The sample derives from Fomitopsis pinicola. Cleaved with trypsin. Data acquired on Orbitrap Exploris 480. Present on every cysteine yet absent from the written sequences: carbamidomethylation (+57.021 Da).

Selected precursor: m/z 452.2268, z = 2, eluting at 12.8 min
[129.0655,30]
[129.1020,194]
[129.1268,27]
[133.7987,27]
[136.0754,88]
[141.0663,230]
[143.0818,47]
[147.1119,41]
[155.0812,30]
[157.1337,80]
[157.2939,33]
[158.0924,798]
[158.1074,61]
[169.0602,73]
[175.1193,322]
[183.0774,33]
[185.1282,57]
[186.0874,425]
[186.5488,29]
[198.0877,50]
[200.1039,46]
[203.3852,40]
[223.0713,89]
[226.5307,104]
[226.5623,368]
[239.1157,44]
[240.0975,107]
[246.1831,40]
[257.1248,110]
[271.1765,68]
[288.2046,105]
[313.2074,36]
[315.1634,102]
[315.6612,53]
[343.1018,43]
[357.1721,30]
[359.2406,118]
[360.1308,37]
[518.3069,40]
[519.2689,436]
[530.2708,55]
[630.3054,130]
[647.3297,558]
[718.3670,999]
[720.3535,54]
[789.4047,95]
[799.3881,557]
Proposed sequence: NAAQCAIR
Assignment confidence: 0.99
Mods: only the fixed ones | Molecular formula: C35H62N14O12S | Precursor mass error: -0.2 ppm | Share of listed intensity explained: 65% | Protein match: NADH flavin oxidoreductase/NADH oxidase (FOMPIDRAFT_147664, S8FIH8)
Annotated peaks: 143.0818 AA internal | 157.1337 AI-CO internal | 158.0924 a2 | 169.0602 b2-NH3 | 175.1193 y1 | 185.1282 AI internal | 186.0874 b2 | 200.1039 AQ internal | 239.1157 b3-H2O | 240.0975 b3-NH3 | 257.1248 b3 | 271.1765 y2-NH3 | 288.2046 y2 | 359.2406 y3 | 519.2689 y4 | 630.3054 y5-NH3 | 647.3297 y5 | 718.3670 y6 | 789.4047 y7